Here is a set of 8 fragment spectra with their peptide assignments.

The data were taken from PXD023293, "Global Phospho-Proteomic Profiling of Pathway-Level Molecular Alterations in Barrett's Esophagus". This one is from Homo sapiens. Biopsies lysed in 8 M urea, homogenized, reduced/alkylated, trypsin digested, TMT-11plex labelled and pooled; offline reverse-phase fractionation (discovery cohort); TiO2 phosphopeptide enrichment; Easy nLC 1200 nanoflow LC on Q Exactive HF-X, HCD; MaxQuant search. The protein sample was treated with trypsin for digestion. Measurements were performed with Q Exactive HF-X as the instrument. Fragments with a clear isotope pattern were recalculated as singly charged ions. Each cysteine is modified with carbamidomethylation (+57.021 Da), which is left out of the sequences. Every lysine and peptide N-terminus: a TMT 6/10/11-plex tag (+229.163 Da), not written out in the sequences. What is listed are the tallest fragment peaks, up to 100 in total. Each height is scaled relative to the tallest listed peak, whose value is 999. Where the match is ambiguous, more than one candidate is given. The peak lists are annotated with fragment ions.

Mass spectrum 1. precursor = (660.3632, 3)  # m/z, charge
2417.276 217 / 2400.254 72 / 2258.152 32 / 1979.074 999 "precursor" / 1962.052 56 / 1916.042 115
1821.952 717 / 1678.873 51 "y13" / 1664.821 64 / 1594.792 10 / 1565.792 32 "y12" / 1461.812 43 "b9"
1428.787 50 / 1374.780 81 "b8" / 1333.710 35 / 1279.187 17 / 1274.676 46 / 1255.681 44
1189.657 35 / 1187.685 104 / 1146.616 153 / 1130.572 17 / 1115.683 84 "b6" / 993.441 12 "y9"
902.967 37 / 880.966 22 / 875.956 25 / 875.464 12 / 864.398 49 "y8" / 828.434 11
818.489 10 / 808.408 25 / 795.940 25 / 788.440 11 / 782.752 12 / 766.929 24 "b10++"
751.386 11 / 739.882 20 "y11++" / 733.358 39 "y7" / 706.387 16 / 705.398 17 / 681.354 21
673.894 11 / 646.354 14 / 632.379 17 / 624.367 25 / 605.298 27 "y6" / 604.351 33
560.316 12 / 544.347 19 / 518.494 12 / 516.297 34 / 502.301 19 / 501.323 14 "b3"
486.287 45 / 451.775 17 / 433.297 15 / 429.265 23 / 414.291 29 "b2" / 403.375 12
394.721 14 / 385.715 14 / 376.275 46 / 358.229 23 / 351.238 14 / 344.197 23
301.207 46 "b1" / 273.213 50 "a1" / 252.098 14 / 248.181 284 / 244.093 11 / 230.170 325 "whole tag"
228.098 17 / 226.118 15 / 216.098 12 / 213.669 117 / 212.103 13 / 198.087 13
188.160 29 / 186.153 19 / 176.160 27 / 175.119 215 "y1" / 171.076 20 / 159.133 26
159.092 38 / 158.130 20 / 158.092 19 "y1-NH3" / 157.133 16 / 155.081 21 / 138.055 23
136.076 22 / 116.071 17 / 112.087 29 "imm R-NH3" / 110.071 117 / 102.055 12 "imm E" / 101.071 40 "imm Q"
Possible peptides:
1) ALSKQEMQSAGSQR, 99%
PTMs: only the fixed ones
Calculated mass: 1978.0672 Da
Mass error: +0.3 ppm
Intensity explained: 40%
Stretches of unproven order: K4-Q5, G11-Q13

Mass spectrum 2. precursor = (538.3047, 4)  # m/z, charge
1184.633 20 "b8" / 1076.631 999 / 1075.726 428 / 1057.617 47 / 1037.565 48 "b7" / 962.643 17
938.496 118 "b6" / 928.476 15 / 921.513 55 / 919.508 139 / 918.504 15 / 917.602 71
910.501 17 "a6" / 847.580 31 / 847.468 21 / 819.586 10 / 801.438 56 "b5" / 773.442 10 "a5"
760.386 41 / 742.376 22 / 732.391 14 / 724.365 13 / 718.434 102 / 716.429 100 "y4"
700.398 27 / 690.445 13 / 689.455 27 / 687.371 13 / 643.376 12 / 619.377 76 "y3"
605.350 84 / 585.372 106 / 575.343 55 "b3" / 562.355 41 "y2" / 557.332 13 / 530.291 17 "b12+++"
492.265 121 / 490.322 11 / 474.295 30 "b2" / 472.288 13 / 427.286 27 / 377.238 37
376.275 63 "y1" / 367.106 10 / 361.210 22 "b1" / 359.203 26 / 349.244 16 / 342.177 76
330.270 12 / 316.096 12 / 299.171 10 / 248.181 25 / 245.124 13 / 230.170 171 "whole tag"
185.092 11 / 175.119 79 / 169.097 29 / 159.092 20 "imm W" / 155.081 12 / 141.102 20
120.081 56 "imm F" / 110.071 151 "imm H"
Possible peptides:
1) MLTPEHVFIHPGWK, 99%
PTMs: only the fixed ones
Calculated mass: 2149.1912 Da
Mass error: -0.7 ppm
Intensity explained: 27%
Stretches of unproven order: P4-E5, I9-H10

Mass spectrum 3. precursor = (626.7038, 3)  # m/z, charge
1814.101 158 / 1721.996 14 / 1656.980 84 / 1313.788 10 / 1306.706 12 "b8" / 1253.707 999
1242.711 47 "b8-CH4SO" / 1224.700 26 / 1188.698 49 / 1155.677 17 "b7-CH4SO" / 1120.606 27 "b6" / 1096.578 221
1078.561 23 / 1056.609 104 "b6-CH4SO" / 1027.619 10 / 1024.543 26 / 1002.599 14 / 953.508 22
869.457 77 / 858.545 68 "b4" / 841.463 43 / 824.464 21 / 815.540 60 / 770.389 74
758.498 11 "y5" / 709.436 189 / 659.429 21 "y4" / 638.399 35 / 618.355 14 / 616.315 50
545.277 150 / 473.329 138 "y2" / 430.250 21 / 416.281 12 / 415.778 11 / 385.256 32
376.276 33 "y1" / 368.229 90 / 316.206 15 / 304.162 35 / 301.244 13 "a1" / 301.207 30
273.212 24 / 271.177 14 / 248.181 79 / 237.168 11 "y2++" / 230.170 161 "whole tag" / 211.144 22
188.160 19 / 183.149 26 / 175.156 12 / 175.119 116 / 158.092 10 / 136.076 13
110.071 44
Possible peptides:
1) VKGDM(ox)DVSVPK, 90%
PTMs: oxidation on M5
Calculated mass: 1877.0901 Da
Mass error: -0.3 ppm
Intensity explained: 18%
Stretches of unproven order: V1-D4, M5-D6

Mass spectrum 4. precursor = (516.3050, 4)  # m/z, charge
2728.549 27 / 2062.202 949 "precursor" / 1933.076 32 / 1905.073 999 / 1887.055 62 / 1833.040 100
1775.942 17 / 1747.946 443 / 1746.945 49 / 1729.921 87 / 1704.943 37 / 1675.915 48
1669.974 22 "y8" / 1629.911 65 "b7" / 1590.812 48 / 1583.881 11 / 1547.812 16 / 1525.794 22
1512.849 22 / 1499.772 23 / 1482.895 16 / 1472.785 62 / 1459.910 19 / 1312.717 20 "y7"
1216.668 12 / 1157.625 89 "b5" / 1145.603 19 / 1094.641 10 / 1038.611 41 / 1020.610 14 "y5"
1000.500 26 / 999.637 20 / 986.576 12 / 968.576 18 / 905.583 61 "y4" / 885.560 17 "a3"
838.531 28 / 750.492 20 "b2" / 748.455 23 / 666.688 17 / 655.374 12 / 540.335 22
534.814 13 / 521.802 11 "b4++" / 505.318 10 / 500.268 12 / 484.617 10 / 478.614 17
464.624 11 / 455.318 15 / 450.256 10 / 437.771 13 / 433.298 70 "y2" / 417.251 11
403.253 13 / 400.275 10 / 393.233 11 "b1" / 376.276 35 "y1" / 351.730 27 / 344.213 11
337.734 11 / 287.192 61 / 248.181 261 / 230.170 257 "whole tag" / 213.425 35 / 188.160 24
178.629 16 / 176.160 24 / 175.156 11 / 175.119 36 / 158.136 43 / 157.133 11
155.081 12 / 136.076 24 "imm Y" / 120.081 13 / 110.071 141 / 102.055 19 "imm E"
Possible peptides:
1) YKYEDKDGK, 90%
PTMs: only the fixed ones
Calculated mass: 2061.1918 Da
Mass error: -0.4 ppm
Intensity explained: 34%
Stretches of unproven order: Y3-E4, K6-D7

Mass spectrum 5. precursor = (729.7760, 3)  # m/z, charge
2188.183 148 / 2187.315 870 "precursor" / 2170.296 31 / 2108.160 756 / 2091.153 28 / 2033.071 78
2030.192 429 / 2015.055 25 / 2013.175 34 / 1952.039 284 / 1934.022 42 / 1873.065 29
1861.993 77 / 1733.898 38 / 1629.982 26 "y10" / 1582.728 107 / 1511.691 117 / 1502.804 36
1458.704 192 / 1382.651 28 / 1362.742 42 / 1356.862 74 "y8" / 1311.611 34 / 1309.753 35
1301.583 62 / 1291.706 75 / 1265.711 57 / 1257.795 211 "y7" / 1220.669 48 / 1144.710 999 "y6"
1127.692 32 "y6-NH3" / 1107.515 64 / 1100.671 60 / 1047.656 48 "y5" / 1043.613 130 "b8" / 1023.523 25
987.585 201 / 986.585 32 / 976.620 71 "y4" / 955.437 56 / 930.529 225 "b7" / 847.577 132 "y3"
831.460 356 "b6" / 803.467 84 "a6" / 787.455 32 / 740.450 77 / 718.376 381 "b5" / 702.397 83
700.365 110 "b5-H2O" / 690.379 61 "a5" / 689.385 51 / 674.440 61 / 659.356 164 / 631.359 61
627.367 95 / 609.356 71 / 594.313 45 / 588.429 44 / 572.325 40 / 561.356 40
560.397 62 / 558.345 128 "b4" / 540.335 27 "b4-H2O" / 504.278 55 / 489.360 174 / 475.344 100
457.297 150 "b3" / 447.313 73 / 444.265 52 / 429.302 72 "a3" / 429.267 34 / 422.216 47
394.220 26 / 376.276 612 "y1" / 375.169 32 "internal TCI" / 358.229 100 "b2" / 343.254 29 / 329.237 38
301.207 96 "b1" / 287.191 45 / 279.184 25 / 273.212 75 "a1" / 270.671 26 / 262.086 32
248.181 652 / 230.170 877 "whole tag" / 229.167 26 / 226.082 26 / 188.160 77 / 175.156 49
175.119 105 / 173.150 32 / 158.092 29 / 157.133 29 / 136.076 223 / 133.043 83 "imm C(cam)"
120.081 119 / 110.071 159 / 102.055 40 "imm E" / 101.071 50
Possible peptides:
1) AGVTCIVLPAENKK, 99%
PTMs: only the fixed ones
Calculated mass: 2186.3065 Da
Mass error: -0.2 ppm
Intensity explained: 48%
Stretches of unproven order: N12-K13

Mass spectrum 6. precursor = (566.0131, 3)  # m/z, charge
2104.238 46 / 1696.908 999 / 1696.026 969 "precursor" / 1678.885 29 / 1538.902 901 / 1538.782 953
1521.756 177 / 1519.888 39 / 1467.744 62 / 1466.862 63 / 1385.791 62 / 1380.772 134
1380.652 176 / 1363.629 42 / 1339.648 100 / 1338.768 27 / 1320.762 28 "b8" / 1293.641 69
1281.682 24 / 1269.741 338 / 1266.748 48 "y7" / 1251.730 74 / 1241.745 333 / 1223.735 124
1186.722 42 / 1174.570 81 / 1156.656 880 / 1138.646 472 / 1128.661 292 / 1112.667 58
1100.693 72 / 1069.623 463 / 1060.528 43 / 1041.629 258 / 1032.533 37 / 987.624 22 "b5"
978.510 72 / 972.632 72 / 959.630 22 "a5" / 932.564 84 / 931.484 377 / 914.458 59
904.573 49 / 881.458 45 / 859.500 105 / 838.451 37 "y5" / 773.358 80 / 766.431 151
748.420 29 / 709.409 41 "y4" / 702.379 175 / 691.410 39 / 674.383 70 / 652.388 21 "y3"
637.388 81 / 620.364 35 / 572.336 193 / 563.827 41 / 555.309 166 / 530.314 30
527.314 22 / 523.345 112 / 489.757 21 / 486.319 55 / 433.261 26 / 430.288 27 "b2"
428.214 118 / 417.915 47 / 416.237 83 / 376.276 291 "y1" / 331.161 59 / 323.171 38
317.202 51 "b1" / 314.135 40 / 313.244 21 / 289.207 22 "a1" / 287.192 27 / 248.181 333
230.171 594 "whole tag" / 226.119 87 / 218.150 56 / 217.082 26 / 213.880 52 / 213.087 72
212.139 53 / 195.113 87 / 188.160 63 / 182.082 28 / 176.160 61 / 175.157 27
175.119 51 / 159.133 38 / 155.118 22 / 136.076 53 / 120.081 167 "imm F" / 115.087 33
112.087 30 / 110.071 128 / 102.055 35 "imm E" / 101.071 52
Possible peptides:
1) SIAKEGFEK, 90%
PTMs: only the fixed ones
Calculated mass: 1695.0176 Da
Mass error: -0.1 ppm
Intensity explained: 17%
Stretches of unproven order: A3-K4, F7-E8

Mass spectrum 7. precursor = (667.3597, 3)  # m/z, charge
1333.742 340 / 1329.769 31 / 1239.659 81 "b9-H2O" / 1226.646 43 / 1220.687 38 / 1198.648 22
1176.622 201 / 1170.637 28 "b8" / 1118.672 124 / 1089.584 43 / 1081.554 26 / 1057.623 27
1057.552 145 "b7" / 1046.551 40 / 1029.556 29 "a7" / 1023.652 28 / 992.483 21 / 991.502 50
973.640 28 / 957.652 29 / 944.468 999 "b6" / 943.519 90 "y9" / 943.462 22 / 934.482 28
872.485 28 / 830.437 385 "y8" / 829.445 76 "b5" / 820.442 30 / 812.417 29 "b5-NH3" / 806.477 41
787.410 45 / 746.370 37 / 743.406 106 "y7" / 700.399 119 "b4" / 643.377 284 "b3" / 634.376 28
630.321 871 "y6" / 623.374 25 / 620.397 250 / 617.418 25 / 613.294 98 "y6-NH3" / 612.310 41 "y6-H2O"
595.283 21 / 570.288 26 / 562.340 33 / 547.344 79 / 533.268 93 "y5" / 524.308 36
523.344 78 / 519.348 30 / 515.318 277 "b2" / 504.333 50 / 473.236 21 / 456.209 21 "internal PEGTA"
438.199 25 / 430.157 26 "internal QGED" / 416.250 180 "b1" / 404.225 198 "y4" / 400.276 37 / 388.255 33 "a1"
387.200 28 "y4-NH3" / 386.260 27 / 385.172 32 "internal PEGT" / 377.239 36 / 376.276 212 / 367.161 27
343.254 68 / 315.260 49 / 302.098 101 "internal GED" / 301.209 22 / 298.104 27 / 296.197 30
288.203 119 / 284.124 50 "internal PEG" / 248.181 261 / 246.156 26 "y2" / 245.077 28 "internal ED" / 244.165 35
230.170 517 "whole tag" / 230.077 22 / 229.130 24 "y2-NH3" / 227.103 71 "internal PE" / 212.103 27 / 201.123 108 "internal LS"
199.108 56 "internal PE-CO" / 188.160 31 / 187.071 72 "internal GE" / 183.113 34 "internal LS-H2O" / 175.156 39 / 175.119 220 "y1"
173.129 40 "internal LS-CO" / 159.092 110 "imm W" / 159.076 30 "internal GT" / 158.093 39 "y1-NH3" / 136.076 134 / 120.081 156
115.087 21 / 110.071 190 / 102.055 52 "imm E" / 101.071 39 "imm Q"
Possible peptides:
1) WVQGEDILSLPEGTAR, 99%
PTMs: only the fixed ones
Calculated mass: 1999.0577 Da
Mass error: -0.2 ppm
Intensity explained: 62%
Stretches of unproven order: G13-T14

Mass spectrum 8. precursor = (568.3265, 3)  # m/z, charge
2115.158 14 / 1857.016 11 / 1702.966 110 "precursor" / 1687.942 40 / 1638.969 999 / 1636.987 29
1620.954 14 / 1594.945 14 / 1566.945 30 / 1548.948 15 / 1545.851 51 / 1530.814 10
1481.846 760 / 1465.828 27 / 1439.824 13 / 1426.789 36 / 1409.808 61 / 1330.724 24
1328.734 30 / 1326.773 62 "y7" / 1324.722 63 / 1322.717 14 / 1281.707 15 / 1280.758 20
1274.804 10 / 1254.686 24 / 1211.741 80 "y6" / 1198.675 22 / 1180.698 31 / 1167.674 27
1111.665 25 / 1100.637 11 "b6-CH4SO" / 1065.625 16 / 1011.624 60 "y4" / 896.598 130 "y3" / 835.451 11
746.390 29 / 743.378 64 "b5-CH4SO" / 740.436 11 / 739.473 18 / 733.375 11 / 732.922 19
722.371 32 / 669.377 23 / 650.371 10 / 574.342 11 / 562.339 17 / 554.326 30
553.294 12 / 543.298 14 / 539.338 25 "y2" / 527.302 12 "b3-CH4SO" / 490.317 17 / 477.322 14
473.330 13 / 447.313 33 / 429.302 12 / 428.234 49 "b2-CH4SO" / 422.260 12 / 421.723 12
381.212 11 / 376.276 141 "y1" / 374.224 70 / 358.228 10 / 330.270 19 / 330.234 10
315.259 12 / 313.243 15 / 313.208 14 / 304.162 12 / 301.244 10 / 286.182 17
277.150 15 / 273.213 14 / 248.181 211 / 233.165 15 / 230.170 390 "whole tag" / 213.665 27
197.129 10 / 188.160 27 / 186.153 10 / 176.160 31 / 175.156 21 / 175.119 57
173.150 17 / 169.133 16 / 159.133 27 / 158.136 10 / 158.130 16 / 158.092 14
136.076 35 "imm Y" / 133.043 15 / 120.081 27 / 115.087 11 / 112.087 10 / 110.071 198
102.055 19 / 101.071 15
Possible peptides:
1) M(ox)DVTDKYK, 90%
PTMs: oxidation on M1
Calculated mass: 1701.9580 Da
Mass error: -0.2 ppm
Intensity explained: 23%
Stretches of unproven order: V3-T4